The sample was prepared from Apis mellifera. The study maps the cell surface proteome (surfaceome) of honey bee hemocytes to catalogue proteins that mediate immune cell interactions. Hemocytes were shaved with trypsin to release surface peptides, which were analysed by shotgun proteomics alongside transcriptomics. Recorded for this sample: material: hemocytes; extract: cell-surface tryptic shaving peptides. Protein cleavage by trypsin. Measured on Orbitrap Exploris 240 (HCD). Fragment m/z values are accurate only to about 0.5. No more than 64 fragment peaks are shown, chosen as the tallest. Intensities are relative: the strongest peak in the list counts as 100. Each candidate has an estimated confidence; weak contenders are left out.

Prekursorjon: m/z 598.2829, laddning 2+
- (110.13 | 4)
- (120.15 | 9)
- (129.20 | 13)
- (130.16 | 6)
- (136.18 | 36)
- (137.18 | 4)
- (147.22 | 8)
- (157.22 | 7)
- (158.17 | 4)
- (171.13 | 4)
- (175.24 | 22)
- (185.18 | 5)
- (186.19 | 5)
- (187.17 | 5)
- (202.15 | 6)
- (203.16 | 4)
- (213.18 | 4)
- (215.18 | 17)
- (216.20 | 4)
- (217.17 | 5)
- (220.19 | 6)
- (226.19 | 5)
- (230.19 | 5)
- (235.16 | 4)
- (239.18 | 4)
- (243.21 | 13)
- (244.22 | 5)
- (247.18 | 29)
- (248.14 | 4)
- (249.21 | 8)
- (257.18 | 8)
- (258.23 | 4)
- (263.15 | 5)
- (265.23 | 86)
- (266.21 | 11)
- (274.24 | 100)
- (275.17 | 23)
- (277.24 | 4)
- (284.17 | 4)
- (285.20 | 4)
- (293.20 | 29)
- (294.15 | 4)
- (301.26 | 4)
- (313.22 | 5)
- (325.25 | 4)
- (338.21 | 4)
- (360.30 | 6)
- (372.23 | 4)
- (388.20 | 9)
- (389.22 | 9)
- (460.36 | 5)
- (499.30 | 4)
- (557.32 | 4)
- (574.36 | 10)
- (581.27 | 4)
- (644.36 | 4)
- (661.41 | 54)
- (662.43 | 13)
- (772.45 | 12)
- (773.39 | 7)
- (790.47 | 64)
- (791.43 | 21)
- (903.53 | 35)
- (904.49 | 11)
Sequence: EYIESNADVR, 99%
Chemical formula: C50H78N14O20; Theoretical neutral mass: 1194.5517 Da; Explained intensity: 64%; Cleavages seen: 7 of 9; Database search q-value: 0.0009; Neutral mass: 1194.551 Da
Annotated peaks:
m/z 136.18: immonium Y
m/z 157.22: y1-H2O
m/z 175.24: y1
m/z 257.18: y2-NH3
m/z 265.23: a2
m/z 274.24: y2
m/z 293.20: b2
m/z 372.23: y3-NH3
m/z 388.20: b3-H2O
m/z 460.36: y4
m/z 557.32: y5-NH3
m/z 574.36: y5
m/z 644.36: y6-NH3
m/z 661.41: y6
m/z 662.43: y6 isotope
m/z 772.45: y7-H2O
m/z 790.47: y7
m/z 791.43: y7 isotope
m/z 903.53: y8
m/z 904.49: y8 isotope